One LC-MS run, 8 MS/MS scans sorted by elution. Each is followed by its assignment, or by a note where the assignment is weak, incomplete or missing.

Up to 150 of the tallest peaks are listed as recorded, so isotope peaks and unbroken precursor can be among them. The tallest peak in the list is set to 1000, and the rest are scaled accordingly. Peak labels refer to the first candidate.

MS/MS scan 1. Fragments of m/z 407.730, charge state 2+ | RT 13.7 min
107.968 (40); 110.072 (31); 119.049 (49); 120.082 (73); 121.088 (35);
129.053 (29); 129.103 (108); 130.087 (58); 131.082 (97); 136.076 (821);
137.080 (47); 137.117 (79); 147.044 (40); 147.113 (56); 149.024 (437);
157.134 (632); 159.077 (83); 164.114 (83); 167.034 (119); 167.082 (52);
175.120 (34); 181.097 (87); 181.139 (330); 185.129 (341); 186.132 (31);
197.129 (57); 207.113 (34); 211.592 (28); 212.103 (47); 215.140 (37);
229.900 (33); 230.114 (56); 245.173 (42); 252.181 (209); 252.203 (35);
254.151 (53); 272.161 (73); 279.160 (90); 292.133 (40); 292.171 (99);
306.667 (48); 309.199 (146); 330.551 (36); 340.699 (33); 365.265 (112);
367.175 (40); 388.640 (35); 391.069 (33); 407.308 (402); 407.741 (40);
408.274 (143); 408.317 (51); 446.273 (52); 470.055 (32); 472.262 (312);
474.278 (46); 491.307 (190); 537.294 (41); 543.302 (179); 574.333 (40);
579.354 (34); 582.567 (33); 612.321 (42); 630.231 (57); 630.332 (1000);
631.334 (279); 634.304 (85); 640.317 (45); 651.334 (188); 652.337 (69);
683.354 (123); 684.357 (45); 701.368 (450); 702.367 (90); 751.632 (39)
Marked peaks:
630.332 → y6
136.076 → immonium Y
157.134 → a2
701.368 → y7
185.129 → b2
181.139 → y1
472.262 → y4
631.334 → y6 isotope
543.302 → y5
309.199 → y3
683.354 → y7-H2O
292.171 → y3-NH3
131.082 → internal AS-CO
702.367 → y7 isotope
159.077 → internal AS
164.114 → y1-NH3
272.161 → b3
230.114 → internal ASA
254.151 → b3-H2O
306.667 → y6-H2O(2+)
137.080 → immonium Y isotope
212.103 → internal ASA-H2O
684.357 → y7-H2O isotope
612.321 → y6-H2O
186.132 → b2 isotope
Peptide matches:
1. LASAYGAR(+6.02) [confident, 99%]
Modified residues: a heavy SILAC label on R8
Chemical formula: C29[13C]6H57N11O11
Calculated mass: 813.4440 Da
Bonds covered: 6 of 7
Residues the ladder does not order: G6-A7

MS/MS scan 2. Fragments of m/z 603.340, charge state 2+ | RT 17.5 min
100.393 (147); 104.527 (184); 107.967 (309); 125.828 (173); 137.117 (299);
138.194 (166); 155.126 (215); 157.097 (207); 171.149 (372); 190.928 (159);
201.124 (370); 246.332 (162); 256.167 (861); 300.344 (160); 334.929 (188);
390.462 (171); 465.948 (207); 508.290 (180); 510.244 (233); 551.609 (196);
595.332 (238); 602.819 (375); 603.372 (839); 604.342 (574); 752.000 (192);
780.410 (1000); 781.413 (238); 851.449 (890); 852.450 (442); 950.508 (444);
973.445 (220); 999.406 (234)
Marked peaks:
780.410 → y8
851.449 → y9
256.167 → b3
950.508 → y10
852.450 → y9 isotope
595.332 → y6
781.413 → y8 isotope
157.097 → b2
508.290 → y5
Peptide matches:
1. GVVVAGQSQAGAR(+6.02) [confident, 99%]
Modified residues: a heavy SILAC label on R13
Chemical formula: C43[13C]6H86N18O17
Calculated mass: 1204.6620 Da
Bonds covered: 6 of 12
Residues the ladder does not order: G1-V2, G6-Q7, Q9-R13

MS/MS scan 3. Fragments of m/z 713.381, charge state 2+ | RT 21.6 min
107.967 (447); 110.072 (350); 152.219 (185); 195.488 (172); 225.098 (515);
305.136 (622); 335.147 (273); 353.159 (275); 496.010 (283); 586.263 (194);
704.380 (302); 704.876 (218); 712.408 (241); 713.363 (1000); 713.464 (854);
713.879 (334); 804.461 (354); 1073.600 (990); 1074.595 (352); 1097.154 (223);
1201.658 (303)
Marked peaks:
1073.600 → y10
225.098 → b2
804.461 → y7
1074.595 → y10 isotope
110.072 → immonium H
1201.658 → y11
704.380 → prec-H2O(2+)
353.159 → b3
335.147 → b3-H2O
704.876 → prec-H2O(2+) isotope
Peptide matches:
1. HSQPATPTPLQSR(+6.02) [likely, 80%]

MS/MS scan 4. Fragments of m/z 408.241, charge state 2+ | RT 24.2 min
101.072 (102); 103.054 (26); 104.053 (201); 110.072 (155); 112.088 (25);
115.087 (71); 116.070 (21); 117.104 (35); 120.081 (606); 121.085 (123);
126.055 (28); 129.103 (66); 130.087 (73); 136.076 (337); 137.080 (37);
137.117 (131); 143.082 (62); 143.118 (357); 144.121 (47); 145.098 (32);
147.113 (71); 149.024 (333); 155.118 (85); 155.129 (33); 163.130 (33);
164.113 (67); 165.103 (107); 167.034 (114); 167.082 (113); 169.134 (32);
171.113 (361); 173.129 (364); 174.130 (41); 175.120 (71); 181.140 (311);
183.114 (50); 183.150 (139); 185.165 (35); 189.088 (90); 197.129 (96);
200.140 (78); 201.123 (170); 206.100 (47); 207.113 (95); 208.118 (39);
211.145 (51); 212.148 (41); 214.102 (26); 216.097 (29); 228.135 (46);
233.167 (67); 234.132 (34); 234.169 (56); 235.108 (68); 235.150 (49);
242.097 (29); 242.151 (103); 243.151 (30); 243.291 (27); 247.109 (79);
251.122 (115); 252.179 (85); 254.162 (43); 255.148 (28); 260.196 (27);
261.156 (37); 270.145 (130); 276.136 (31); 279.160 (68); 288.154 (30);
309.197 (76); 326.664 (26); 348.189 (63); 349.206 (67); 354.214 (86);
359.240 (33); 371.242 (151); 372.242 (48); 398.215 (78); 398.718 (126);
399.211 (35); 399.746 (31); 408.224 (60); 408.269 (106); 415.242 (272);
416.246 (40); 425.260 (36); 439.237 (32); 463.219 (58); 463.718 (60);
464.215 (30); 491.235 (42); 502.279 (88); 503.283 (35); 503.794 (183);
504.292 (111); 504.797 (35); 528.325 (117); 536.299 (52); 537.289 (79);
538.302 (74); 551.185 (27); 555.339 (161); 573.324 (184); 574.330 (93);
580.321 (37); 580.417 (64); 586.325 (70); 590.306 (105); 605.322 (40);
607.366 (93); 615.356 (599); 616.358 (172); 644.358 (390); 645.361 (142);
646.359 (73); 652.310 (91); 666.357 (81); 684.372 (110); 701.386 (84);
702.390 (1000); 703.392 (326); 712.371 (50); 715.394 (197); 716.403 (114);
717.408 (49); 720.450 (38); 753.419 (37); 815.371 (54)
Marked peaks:
702.390 → y6
615.356 → y5
173.129 → a2
136.076 → immonium Y
703.392 → y6 isotope
181.140 → y1
415.242 → y3
616.358 → y5 isotope
201.123 → b2
270.145 → b3-H2O
528.325 → y4
684.372 → y6-H2O
252.179 → y2
398.215 → y3-NH3
164.113 → y1-NH3
234.169 → y2-H2O
183.114 → b2-H2O
235.150 → y2-NH3
174.130 → a2 isotope
416.246 → y3 isotope
137.080 → immonium Y isotope
163.130 → y1-H2O
288.154 → b3
Peptide matches:
1. ISSIYAR(+6.02) [confident, 99%]
Modified residues: a heavy SILAC label on R7
Chemical formula: C30[13C]6H60N10O11
Calculated mass: 814.4644 Da
Bonds covered: 6 of 6
Residues the ladder does not order: none

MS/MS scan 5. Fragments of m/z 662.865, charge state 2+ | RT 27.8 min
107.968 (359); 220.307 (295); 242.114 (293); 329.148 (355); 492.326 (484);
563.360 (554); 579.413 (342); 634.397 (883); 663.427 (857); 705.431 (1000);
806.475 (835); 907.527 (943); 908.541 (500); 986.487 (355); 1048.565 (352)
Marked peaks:
705.431 → y7
907.527 → y9
634.397 → y6
806.475 → y8
563.360 → y5
492.326 → y4
329.148 → b4-H2O
1048.565 → y11-NH3
242.114 → b3-H2O
Peptide matches:
1. ATSSATTAAAPTLR(+6.02) [probable, 90%]
Modified residues: a heavy SILAC label on R14
Chemical formula: C48[13C]6H95N17O21
Calculated mass: 1323.7090 Da
Bonds covered: 6 of 13
Residues the ladder does not order: A1-A5, P11-R14

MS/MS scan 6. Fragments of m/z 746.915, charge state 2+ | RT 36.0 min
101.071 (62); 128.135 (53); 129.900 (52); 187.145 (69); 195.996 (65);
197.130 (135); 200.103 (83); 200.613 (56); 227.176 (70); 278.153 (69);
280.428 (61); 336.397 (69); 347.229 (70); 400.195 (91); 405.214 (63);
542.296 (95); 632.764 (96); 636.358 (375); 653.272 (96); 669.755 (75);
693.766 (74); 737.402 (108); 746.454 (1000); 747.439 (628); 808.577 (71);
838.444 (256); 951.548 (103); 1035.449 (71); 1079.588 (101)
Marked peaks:
636.358 → y6
838.444 → y8
197.130 → b2-H2O
737.402 → y7
951.548 → y9
1079.588 → y10
542.296 → b5
200.103 → internal AQ
187.145 → a2
101.071 → immonium Q
Peptide matches:
1. ITAQQITTPGAQQK(+8.01) [probable, 90%]
Modified residues: a heavy SILAC label on K14
Chemical formula: C57[13C]6H109N17[15N]2O22
Calculated mass: 1491.8137 Da
Bonds covered: 5 of 13
Residues the ladder does not order: I1-Q4, P9-K14

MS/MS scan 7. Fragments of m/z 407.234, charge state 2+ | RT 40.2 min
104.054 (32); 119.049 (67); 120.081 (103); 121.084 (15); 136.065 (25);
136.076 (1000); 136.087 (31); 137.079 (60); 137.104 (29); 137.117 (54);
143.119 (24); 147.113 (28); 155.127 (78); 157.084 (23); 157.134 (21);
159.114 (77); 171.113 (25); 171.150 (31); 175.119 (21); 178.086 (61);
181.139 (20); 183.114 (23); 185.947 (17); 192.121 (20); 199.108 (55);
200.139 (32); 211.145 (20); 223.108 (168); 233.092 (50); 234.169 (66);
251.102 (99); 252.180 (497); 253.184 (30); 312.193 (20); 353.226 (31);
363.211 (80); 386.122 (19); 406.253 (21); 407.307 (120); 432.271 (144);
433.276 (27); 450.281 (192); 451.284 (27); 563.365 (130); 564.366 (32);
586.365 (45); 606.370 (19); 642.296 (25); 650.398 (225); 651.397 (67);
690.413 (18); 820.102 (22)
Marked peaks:
136.076 → immonium Y
252.180 → y2
650.398 → y6
450.281 → y4
223.108 → a2
432.271 → y4-H2O
563.365 → y5
251.102 → b2
155.127 → y1
651.397 → y6 isotope
234.169 → y2-H2O
137.079 → immonium Y isotope
199.108 → internal PT
137.117 → y1-H2O
233.092 → b2-H2O
564.366 → y5 isotope
353.226 → y3
253.184 → y2 isotope
451.284 → y4 isotope
433.276 → y4-H2O isotope
171.113 → internal PT-CO
312.193 → internal LPT
211.145 → internal LP
Peptide matches:
1. YSLPTPK(+8.01) [confident, 99%]
Modified residues: a heavy SILAC label on K7
Chemical formula: C32[13C]6H60N6[15N]2O11
Calculated mass: 812.4524 Da
Bonds covered: 6 of 6
Residues the ladder does not order: none

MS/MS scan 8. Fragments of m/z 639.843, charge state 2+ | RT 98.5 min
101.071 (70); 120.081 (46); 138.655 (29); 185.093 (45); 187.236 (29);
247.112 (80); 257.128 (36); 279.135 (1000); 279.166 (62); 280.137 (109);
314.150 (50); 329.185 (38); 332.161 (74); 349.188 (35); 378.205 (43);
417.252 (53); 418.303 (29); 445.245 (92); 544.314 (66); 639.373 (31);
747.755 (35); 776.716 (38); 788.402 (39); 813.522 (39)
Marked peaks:
279.135 → y2
280.137 → y2 isotope
445.245 → internal PSFL
332.161 → internal PSF
101.071 → immonium Q
544.314 → internal PSFLV
314.150 → internal PSF-H2O
120.081 → immonium F
185.093 → internal PS
378.205 → y3
788.402 → b7
329.185 → b3
Peptide matches:
1. SLQQPSFLVPY [possible, 60%]

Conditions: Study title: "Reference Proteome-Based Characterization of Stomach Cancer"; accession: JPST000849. Species sampled: Homo sapiens. Experimental condition: strain: MKN-74; material: cells; health: stomach cancer; fraction: fraction 7. Cleaved with trypsin. Mass spectrometer: Q Exactive. Fragmentation method: HCD.